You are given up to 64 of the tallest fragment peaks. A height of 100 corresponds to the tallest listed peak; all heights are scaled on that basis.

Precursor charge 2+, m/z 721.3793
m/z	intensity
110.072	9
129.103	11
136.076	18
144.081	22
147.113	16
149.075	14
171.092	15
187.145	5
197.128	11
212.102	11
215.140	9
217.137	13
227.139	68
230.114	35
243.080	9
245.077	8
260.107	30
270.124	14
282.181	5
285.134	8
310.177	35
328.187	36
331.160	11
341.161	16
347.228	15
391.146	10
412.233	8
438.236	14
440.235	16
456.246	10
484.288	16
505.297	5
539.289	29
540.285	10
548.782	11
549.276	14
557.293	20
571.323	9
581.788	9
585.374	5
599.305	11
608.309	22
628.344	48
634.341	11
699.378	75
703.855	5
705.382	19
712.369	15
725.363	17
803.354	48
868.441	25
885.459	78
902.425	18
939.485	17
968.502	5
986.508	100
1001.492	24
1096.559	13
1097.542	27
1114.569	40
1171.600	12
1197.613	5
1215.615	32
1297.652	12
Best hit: (+42.01)-ALTQTWAGSHSLK
Confidence in the match: 0.99
Modifications: acetylation on the N-terminus
Monoisotopic mass: 1440.7361 Da
Precursor mass error: +5.5 ppm
Protein: HLA class I histocompatibility antigen, alpha chain E (HLA-E, P13747)
Neutral mass: 1440.744 Da
Stretches of unproven order: A1-L2, S11-L12
Ion assignments: 110.072 = imm(H); 129.103 = y1-H2O; 147.113 = y1; 187.145 = LT-CO internal; 197.128 = LT-H2O internal; 212.102 = TQ-H2O internal; 215.140 = LT internal; 227.139 = b2; 230.114 = TQ internal; 310.177 = b3-H2O; 328.187 = b3; 331.160 = TQT internal; 347.228 = y3; 438.236 = b4-H2O; 456.246 = b4; 484.288 = y4; 539.289 = b5-H2O; 548.782 = y10-H2O++; 549.276 = y10-NH3++; 557.293 = b5; 571.323 = y5; 599.305 = y11-H2O++; 608.309 = y11++; 628.344 = y6; 699.378 = y7; 712.369 = precursor-H2O++; 725.363 = b6-H2O; 868.441 = y8-NH3; 885.459 = y8; 968.502 = y9-H2O; 986.508 = y9; 1096.559 = y10-H2O; 1097.542 = y10-NH3; 1114.569 = y10; 1197.613 = y11-H2O; 1215.615 = y11

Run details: Organism(s): Homo sapiens. Fragmentation type: HCD.